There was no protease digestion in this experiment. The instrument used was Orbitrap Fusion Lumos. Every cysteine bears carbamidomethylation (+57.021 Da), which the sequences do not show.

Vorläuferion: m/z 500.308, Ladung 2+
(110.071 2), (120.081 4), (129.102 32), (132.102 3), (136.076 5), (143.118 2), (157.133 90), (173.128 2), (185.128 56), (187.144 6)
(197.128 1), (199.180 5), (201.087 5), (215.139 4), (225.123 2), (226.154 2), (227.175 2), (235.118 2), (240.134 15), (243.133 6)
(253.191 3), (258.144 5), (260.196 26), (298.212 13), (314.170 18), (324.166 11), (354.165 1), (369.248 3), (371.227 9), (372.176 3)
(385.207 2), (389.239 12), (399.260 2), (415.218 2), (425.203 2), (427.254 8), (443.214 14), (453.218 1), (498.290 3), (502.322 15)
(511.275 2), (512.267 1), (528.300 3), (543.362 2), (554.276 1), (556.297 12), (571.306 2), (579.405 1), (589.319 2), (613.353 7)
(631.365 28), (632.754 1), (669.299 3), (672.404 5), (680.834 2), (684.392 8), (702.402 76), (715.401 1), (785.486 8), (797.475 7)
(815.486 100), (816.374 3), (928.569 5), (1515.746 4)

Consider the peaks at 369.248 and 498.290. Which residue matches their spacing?
Measured gap 129.042 versus residue mass 129.043: a match to glutamate (E).

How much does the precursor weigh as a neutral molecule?
By the relation M = (m/z − 1.00728) × 2, M is 998.601 Da.

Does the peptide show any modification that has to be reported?
No, there is none to report.

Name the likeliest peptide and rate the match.
ALLAELEKI (0.99)

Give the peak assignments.
132.102 y1; 157.133 a2; 185.128 b2; 199.180 internal LL-28; 201.087 internal AE; 215.139 internal EL-28; 225.123 internal EL-18; 227.175 internal LL; 240.134 internal EK-18; 243.133 internal EL; 258.144 internal EK; 260.196 y2; 298.212 b3; 314.170 internal LAE; 354.165 internal ELE-18; 369.248 b4; 371.227 y3-18; 372.176 internal ELE; 389.239 y3; 427.254 internal LLAE; 443.214 internal AELE; 498.290 b5; 502.322 y4; 613.353 y5-18; 631.365 y5; 684.392 y6-18; 702.402 y6; 797.475 y7-18; 815.486 y7; 928.569 y8

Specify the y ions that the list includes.
y1, y2, y3, y4, y5, y6, y7 and y8.

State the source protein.
Spliceosome-associated protein CWC15 homolog (CWC15, Q9P013, Homo sapiens), residues 128 to 136.